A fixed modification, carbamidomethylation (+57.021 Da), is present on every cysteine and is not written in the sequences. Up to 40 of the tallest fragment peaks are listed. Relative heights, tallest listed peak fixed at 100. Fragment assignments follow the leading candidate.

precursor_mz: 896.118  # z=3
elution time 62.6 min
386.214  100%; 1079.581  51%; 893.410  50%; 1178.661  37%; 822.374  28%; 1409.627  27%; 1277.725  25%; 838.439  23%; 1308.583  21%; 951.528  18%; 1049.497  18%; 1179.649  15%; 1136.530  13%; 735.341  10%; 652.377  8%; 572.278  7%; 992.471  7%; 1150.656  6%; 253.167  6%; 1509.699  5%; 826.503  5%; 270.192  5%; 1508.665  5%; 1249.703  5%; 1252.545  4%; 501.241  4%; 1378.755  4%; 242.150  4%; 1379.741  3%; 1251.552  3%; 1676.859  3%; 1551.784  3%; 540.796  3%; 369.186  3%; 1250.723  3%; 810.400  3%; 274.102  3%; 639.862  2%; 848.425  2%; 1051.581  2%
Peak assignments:
* 242.15 = int. LQ
* 253.17 = b2-NH3
* 270.19 = b2
* 274.10 = int. TGD
* 369.19 = y4-NH3
* 386.21 = y4
* 501.24 = y5
* 572.28 = y6
* 652.38 = b6
* 735.34 = y7
* 822.37 = y8
* 838.44 = b8
* 893.41 = y9
* 951.53 = b9
* 992.47 = y10
* 1049.50 = y11
* 1051.58 = a10
* 1079.58 = b10
* 1136.53 = y12
* 1150.66 = a11
* 1178.66 = b11
* 1251.55 = y13
* 1252.55 = y13 isotope
* 1277.73 = b12
* 1308.58 = y14
* 1378.76 = b13
* 1409.63 = y15
* 1676.86 = b17-H2O
Sequence: LRPLGDGELQVVTGDSGVASYADPGGR
Reliability: almost certain
Modified residues: none
Monoisotopic mass: 2685.3358 Da
Share of listed intensity explained: 90%
Cleavages seen: 18 of 26
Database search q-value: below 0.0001
Source protein: FAD-binding domain-containing protein (SMACR_02762, A0A8S8ZFP4)
Location: 586-612
Species: Sordaria macrospora
Precursor neutral mass: 2685.332 Da

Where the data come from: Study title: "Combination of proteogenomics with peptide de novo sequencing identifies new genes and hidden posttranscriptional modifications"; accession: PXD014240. This one is from Sordaria macrospora. Recorded for this sample: strain: R19027 (wild type); genotype: wild type; genome: PRJNA391581; material: mycelium; time: 7 days; medium: BMM liquid medium; method: trypsin digestion, pH 8. Proteins were subjected to digestion with trypsin.